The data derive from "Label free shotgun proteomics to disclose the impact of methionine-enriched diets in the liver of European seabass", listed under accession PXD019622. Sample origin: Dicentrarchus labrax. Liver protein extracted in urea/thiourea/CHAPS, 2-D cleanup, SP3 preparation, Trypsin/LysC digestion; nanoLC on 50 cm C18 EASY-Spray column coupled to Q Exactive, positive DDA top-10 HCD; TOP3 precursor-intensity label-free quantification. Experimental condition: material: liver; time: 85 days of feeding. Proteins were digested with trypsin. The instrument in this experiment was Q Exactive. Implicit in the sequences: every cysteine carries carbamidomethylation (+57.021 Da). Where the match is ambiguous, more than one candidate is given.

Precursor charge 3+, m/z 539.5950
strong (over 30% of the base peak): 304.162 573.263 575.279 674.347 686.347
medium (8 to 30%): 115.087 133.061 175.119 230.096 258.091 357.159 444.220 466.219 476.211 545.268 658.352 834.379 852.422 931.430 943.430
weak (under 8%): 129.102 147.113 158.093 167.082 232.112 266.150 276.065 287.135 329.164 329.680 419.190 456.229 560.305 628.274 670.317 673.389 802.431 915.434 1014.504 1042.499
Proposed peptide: GRTEEIPCVVGDER, 99%
Chemical formula: C65H109N21O25S; Precursor error: +0.5 ppm; Backbone bonds with an ion: 11 of 13; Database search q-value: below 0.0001; Order taken from the database: G1-T3
Peak identities:
y(1) 175.12
y(2) 304.16
y(3) 419.19
y(4) 476.21
y(5) 575.28
y(6) 674.35
y(7) 834.38
y(8) 931.43
y(8)(2+) 466.22
b(3)(2+) 158.09
b(4) 444.22
b(5) 573.26
b(5)(2+) 287.14
b(6) 686.35
b(8) 943.43
b(9) 1042.50
y(4)-NH3(2+) 230.10
y(6)-NH3(2+) 329.16
a(5) 545.27
a(6) 658.35
a(8) 915.43
a(9) 1014.50
internal-PC 258.09
internal-PCV 357.16
internal-PCVV 456.23
internal-PCVVGD 628.27